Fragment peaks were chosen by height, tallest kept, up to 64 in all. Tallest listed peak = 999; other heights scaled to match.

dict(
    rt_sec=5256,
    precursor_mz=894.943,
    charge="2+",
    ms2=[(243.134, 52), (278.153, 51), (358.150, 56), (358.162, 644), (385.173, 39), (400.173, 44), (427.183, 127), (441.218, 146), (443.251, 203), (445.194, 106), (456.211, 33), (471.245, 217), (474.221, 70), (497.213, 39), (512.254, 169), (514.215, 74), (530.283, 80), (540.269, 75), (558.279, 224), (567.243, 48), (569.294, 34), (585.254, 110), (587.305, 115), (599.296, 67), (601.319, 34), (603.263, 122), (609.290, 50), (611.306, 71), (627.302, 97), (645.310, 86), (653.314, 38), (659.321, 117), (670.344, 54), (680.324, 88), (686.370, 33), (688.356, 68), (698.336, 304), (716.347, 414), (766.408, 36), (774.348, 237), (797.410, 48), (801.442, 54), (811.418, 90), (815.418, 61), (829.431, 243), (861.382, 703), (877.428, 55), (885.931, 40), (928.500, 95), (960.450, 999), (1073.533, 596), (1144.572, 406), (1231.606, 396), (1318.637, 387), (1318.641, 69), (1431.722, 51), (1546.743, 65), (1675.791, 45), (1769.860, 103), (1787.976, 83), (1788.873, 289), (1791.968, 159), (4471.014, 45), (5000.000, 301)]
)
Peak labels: 278.15 [y2 +MK] | 441.22 [y3 +Y] | 512.25 [y4 +A] | 659.32 [y5 +F] | 774.35 [y6 +D] | 861.38 [y7 +S] | 960.45 [y8 +V] | 1073.53 [y9 +I] | 1144.57 [y10 +A] | 1231.61 [y11 +S] | 1318.64 [y12 +S] | 1431.72 [y13 +L] | 1546.74 [y14 +D] | 1675.79 [y15 +E] | 243.13 [b2 +LE] | 358.16 [b3 +D] | 471.25 [b4 +L] | 558.28 [b5 +S] | 645.31 [b6 +S] | 716.35 [b7 +A] | 829.43 [b8 +I] | 928.50 [b9 +V] | 540.27 [b5-H2O] | 627.30 [b6-H2O] | 698.34 [b7-H2O] | 811.42 [b8-H2O] | 443.25 [a4] | 530.28 [a5] | 688.36 [a7] | 885.93 [precursor-H2O++] | 1788.87 [precursor] | 445.19 [internal EDLS]
Best hit: LEDLSSAIVSDFAYMK
Probability: 0.99
Modified residues: none | Elemental formula: C80H125N17O27S | Matched intensity: 77% | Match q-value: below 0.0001 | Neutral mass: 1787.871 Da | Residues whose order the peaks leave open: M15-K16

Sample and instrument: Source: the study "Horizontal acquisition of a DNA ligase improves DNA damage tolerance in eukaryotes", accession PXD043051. Sample from Adineta vaga. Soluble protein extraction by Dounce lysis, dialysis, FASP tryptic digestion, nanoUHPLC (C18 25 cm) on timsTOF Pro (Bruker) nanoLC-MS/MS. Sample conditions: material: whole animal soluble protein extract. Proteins were proteolysed with trypsin. For these measurements the instrument was timsTOF Pro.